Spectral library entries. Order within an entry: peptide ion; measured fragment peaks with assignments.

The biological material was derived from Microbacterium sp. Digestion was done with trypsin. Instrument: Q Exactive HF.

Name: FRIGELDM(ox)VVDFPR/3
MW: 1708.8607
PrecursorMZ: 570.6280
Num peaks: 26
120.08 403 immonium F
129.10 116
158.09 70 y(1)-NH3
175.12 363 y(1)
182.05 78
187.14 218
199.07 69
215.14 73
219.12 78
255.15 369 y(2)-NH3
263.07 103 internal DM(ox)
272.17 245 y(2)
286.18 85
287.15 105 b(2)-NH3
304.18 108 b(2)
419.24 999 y(3)
534.27 703 y(4)
603.32 376 b(5)
633.34 824 y(5)
716.41 70 b(6)
732.41 421 y(6)
733.42 92
831.43 617 b(7)
849.20 77
914.49 104
978.48 387 b(8)
Posterior probability: 0.99

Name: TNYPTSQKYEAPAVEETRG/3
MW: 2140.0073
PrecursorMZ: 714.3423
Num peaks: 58
169.10 168 internal AP
171.08 67
171.11 46 internal AV
172.07 69
181.06 77
181.10 24 internal PT-H2O
188.10 68 a(2)
198.09 42 b(2)-H2O
199.07 65 b(2)-NH3
199.11 44 internal PT
216.10 999 b(2)
233.13 20 internal YP-CO
239.15 12
240.13 54 internal APA
241.13 14
250.12 41
257.16 11 internal QK
261.12 13 internal YP
268.13 26
268.17 41 internal PAV
293.11 11 internal YE
303.17 29
333.19 145 y(3)
334.14 43
351.17 11 a(3)
379.16 103 b(3)
396.19 28
397.21 11 internal PAVE
414.20 48 internal PTSQ
429.72 40 y(8) 2+
462.23 78 y(4)
492.24 10 internal KYEA
542.29 60 internal PTSQK
577.27 19
591.27 180 y(5)
599.32 29
608.31 10
687.34 37
690.34 172 y(6)
705.36 47 internal PTSQKY
707.34 24
761.38 138 y(7)
834.40 41
858.43 456 y(8)
881.93 27 y(16) 2+
882.43 54 y(16) 2+ iso1
905.44 87
929.47 127 y(9)
963.96 13
1058.51 110 y(10)
1068.49 32
1074.53 11
1212.55 22 b(10)
1221.57 151 y(11)
1283.59 28 b(11)
1284.59 30 b(11) iso1
1349.66 36 y(12)
1350.65 47
Posterior probability: 0.99